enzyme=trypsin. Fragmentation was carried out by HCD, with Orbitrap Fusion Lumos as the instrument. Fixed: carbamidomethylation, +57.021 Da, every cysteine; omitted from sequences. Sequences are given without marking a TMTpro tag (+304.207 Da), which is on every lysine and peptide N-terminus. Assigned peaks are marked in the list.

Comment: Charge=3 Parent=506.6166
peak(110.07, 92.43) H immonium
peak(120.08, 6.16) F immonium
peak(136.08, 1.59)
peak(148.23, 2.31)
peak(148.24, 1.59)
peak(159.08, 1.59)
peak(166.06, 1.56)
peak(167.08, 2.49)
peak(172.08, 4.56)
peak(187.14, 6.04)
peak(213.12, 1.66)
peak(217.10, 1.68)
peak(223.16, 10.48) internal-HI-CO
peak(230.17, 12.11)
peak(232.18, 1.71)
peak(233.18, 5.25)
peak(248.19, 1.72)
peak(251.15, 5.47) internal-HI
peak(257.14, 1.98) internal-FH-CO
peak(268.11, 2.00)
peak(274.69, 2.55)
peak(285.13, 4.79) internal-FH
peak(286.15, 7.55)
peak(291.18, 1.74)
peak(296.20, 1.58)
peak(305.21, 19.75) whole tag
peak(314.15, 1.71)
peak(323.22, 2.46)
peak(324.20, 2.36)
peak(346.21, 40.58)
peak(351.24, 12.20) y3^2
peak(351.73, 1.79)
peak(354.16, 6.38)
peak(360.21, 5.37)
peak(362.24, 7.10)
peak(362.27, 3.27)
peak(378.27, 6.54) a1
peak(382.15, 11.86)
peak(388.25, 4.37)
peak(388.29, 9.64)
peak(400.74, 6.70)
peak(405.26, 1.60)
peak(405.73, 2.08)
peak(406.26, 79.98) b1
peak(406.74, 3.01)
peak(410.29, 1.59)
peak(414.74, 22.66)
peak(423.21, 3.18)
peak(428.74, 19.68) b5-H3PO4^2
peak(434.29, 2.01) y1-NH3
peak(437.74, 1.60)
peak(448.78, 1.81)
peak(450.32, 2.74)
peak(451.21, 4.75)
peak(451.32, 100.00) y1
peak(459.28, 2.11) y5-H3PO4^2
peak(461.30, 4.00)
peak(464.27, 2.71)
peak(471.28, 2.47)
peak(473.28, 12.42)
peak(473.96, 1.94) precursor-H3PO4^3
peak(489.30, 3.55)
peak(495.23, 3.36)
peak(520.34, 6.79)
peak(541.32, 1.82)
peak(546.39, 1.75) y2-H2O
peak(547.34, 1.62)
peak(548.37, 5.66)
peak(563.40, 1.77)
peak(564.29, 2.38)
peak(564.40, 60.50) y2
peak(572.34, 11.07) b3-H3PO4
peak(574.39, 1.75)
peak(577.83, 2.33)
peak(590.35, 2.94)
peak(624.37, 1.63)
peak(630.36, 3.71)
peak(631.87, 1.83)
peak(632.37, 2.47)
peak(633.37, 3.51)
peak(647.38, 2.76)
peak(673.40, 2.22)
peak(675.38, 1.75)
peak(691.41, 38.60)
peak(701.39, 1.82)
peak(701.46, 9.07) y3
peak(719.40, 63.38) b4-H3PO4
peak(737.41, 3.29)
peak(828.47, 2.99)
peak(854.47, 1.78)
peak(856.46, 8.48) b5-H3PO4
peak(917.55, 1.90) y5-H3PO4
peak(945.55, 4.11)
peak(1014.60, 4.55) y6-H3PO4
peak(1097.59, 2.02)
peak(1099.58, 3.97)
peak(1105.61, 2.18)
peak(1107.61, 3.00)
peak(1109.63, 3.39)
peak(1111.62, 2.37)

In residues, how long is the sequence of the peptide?
7 residues long.

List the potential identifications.
TPS(ph)FHIK, 0.99

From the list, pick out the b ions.
b1.